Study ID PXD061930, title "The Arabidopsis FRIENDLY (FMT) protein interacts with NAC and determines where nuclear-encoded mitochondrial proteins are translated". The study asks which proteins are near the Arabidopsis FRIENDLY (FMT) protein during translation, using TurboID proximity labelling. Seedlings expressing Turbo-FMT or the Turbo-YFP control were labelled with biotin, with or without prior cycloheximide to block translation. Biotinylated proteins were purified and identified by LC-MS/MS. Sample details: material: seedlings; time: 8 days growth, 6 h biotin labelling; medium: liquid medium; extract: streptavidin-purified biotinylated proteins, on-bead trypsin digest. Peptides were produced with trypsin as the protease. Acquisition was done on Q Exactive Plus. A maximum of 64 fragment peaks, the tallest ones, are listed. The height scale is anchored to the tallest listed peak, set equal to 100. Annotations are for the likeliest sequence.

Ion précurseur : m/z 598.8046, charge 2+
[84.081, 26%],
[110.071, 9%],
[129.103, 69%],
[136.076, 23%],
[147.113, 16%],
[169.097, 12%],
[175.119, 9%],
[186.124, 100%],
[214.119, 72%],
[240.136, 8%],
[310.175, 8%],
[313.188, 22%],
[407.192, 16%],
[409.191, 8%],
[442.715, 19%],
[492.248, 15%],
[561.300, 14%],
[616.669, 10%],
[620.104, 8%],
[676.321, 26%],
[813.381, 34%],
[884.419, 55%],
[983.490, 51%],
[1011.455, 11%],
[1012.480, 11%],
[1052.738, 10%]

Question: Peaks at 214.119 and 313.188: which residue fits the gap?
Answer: The separation is 99.069, consistent with valine (V) at residue mass 99.068.

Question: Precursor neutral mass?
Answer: 1195.595 Da, i.e. (m/z − 1.00728) × 2.

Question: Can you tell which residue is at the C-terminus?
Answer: Arginine (R)

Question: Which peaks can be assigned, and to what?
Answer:
| m/z | ion |
|---|---|
| 175.119 | y1 +R |
| 561.300 | y5 |
| 676.321 | y6 +D |
| 813.381 | y7 +H |
| 407.192 | y7++ |
| 884.419 | y8 +A |
| 442.715 | y8++ |
| 983.490 | y9 +V |
| 492.248 | y9++ |
| 214.119 | b2 +NV |
| 313.188 | b3 +V |
| 186.124 | a2 |
| 110.071 | immonium H |

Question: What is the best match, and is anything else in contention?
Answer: NVVAHDDATVR, very high

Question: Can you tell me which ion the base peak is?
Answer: Identity of m/z 186.124: a2 - the first 2 residues (NV), charge 1+, minus CO.